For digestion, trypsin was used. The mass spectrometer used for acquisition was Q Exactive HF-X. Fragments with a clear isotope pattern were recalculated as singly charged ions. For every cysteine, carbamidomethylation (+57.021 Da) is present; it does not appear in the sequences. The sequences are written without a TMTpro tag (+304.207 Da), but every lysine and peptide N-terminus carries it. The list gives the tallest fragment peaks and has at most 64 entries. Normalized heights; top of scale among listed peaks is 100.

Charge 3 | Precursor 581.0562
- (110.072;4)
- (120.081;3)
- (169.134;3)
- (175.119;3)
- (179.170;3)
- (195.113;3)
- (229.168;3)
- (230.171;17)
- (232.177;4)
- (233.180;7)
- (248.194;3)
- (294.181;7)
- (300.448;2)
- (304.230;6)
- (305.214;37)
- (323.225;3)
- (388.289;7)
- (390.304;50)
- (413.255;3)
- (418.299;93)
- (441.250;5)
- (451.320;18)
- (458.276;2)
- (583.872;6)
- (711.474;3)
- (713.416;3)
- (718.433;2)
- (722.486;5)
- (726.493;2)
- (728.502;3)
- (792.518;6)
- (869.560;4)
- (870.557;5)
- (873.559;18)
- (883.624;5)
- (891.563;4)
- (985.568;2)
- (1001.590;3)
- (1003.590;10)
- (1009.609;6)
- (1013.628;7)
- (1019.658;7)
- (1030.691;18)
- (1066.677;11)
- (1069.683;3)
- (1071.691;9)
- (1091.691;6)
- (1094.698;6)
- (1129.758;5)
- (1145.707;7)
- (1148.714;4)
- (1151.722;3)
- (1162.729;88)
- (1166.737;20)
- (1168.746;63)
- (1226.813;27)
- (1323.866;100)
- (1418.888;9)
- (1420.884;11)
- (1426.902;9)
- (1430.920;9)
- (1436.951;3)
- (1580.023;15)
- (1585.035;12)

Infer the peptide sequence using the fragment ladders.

Precursor record: m/z 581.0562 | charge 3+ | neutral mass 1740.147 Da.

y series from the C-terminal end, starting value H2O + H+ (19.018):
y1 451.320: +432.302 = K(+304.21)
y2 883.624: +432.304 = K(+304.21)
y3 1030.691: +147.067 = F
y4 1129.758: +99.067 = V
y5 1226.813: +97.055 = P
y6 1323.866: +97.053 = P
The last y ion falls 417.29 short of MH+, which corresponds to L/I with the terminal +304.21

For the b series, read from the N-terminus and start from a proton (1.007):
b1 418.299: +417.292 = L/I with the terminal +304.21
b? 711.474: +293.175 = a gap that fits H + R (order open)
From the final b ion to the whole peptide (MH+ minus water): 1011.67 = an unassigned stretch

Result: LPPVFKK, 1740.148 Da (calculated). These steps cannot tell L from I.

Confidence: 0.99
Ions assigned: Imm-F = 120.081, int. PPV = 294.181, intact tag = 305.214, a1 = 390.304, b1 = 418.299, int. PPVF = 441.250, y1 = 451.320, b4 = 711.474, int. PPVFK = 873.559, y2 = 883.624, y3 = 1030.691, y4 = 1129.758, y5 = 1226.813, y6 = 1323.866